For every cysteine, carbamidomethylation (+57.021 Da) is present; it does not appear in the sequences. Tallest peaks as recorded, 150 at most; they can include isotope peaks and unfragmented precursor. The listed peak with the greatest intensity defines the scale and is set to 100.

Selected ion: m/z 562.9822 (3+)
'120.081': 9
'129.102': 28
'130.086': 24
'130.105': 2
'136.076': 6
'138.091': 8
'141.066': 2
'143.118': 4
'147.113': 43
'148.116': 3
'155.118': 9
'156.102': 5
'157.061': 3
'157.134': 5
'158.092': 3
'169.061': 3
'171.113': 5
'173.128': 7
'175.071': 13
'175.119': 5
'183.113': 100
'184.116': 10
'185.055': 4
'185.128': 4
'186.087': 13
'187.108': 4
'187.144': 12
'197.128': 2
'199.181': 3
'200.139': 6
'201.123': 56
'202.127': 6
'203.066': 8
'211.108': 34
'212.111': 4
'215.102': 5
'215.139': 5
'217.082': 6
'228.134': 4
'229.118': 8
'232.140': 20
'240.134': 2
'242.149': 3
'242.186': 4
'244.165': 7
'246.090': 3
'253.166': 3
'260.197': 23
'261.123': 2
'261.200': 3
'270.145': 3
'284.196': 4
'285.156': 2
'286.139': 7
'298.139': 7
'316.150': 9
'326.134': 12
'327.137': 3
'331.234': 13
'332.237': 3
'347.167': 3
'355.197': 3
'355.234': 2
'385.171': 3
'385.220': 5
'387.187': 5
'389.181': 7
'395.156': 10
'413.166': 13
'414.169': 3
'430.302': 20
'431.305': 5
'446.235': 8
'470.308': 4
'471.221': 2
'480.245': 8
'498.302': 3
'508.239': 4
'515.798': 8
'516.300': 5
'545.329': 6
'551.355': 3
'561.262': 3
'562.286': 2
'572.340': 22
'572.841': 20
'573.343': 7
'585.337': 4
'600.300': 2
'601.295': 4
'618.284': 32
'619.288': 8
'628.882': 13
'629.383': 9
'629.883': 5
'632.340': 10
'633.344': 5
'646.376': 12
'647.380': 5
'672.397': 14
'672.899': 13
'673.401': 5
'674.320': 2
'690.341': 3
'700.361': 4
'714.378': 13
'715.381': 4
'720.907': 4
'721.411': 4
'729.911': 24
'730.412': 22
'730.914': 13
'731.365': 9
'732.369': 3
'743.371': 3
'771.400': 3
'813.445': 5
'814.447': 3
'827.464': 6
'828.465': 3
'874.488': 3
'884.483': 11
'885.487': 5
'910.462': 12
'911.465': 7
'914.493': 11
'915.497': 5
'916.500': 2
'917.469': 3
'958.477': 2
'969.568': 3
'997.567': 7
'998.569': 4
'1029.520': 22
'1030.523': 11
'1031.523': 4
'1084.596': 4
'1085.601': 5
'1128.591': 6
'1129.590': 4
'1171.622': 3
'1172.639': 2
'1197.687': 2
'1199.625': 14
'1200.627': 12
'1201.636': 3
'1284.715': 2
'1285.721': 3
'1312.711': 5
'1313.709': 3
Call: EVDSIIRDLTDVAIK
Probability correct: 99%
Could also be: none found
Monoisotopic mass: 1685.9200 Da
Precursor error: +2.8 ppm
Matched intensity: 48%
Cleavages seen: 12 of 14
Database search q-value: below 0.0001
Species: Aliivibrio salmonicida
Stretches of unproven order: E1-V2, D8-L9
Labelled peaks: 201.123 is a2, 147.113 is y1, 211.108 is b2-H2O, 129.102 is y1-H2O, 130.086 is y1-NH3, 729.911 is y13(2+), 260.197 is y2, 572.340 is y10(2+), 730.412 is y13(2+) M+1, 430.302 is y4, 572.841 is y10(2+) M+1, 672.397 is y12(2+), 672.899 is y12(2+) M+1, 413.166 is b4-H2O, 628.882 is y11(2+), 331.234 is y3, 730.914 is y13(2+) M+2, 714.378 is b13(2+), 646.376 is y6, 910.462 is b8-H2O, 326.134 is b3-H2O, 629.383 is y11(2+) M+1, 316.150 is a3, 515.798 is y9(2+), 229.118 is b2, 286.139 is internal DVA, 573.343 is y10(2+) M+2, 911.465 is b8-H2O M+1, 202.127 is a2 M+1, 545.329 is y5, 431.305 is y4 M+1, 387.187 is internal TDVA, 385.220 is internal IRD, 673.401 is y12(2+) M+2, 647.380 is y6 M+1, 813.445 is b7, 629.883 is y11(2+) M+2, 516.300 is y9(2+) M+1, 721.411 is y13-H2O(2+) M+1, 470.308 is internal SIIR, 720.907 is y13-H2O(2+), 284.196 is internal VAI, 242.186 is y2-H2O, 212.111 is b2-H2O M+1, 498.302 is internal IIRD, 261.200 is y2 M+1, 148.116 is y1 M+1, 414.169 is b4-H2O M+1, 874.488 is y8, 814.447 is b7 M+1, 332.237 is y3 M+1, 327.137 is b3-H2O M+1, 130.105 is y1-H2O M+1

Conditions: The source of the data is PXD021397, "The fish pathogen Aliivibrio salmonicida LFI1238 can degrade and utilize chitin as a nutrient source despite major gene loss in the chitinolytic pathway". The sample comes from Aliivibrio salmonicida LFI1238. Proteolytic enzyme: trypsin. The peptide ions were fragmented by HCD; the mass spectrometer was Q Exactive.